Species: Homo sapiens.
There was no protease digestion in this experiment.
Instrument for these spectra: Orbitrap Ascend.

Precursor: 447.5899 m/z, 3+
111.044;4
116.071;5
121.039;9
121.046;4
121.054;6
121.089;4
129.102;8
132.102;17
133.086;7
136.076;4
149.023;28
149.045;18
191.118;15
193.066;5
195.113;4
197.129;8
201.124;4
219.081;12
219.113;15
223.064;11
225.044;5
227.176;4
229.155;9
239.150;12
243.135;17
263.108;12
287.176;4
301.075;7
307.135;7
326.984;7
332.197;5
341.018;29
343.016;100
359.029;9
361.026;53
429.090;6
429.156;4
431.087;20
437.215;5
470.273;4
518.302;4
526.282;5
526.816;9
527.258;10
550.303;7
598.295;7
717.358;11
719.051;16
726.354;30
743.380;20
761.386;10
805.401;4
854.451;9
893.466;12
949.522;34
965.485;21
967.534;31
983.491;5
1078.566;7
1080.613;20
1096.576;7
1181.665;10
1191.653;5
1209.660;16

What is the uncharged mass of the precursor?
The m/z less the proton mass (1.00728), all multiplied by 3, is 1339.748 Da.

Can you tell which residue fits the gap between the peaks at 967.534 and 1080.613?
Between the peaks lies a gap of 113.079, matching leucine or isoleucine (L/I), for which the residue mass is 113.084.

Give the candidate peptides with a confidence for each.
SPRGEAQKLLEL [0.99]

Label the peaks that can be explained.
132.102 [y1], 527.258 [b5], 598.295 [b6], 726.354 [b7], 854.451 [b8], 967.534 [b9], 1080.613 [b10], 1209.660 [b11], 243.135 [y2-18], 949.522 [b9-18], 1191.653 [b11-18], 1181.665 [a11]

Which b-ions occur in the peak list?
b5, b6, b7, b8, b9, b10 and b11.

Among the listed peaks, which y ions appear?
y1.